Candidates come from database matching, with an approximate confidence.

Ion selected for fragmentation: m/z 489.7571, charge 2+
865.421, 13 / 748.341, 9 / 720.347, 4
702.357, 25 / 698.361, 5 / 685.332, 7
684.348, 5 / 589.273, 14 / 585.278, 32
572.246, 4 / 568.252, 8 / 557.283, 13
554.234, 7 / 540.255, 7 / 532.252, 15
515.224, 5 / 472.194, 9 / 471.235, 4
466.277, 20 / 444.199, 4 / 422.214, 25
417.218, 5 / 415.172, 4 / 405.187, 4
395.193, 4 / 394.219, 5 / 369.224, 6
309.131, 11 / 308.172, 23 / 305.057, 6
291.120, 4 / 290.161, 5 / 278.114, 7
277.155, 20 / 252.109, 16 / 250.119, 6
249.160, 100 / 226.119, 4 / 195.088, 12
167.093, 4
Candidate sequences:
  LYLGHNYV, firm, 99%
Elemental formula: C47H67N11O12 | Calculated mass: 977.4971 Da | Error: +2.6 ppm | Backbone bonds with an ion: 6 of 7 | From protein: Serotransferrin (Tf, Q921I1) | Residues: 332-339 | Taxon: Mus musculus | Residues the ladder does not order: Y7-V8
Ion assignments:
865.421, 13 = y7 / 748.341, 9 = none / 720.347, 4 = none
702.357, 25 = y6 / 698.361, 5 = b6 / 685.332, 7 = y6-NH3
684.348, 5 = none / 589.273, 14 = y5 / 585.278, 32 = none
572.246, 4 = y5-NH3 / 568.252, 8 = none / 557.283, 13 = none
554.234, 7 = none / 540.255, 7 = none / 532.252, 15 = y4
515.224, 5 = y4-NH3 / 472.194, 9 = internal GHNY / 471.235, 4 = internal YLGH
466.277, 20 = none / 444.199, 4 = none / 422.214, 25 = b7-H2O++
417.218, 5 = none / 415.172, 4 = internal HNY / 405.187, 4 = none
395.193, 4 = y3 / 394.219, 5 = none / 369.224, 6 = none
309.131, 11 = internal GHN / 308.172, 23 = internal LGH / 305.057, 6 = none
291.120, 4 = none / 290.161, 5 = none / 278.114, 7 = internal NY
277.155, 20 = b2 / 252.109, 16 = internal HN / 250.119, 6 = internal NY-CO
249.160, 100 = a2 / 226.119, 4 = none / 195.088, 12 = internal GH
167.093, 4 = internal GH-CO

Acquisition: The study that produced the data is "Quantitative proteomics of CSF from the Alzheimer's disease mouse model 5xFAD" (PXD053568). Organism of origin: Mus musculus. Experimental condition: material: cerebrospinal fluid. The peptides result from digestion with trypsin. The instrument was Q Exactive HF, and the fragmentation method was HCD.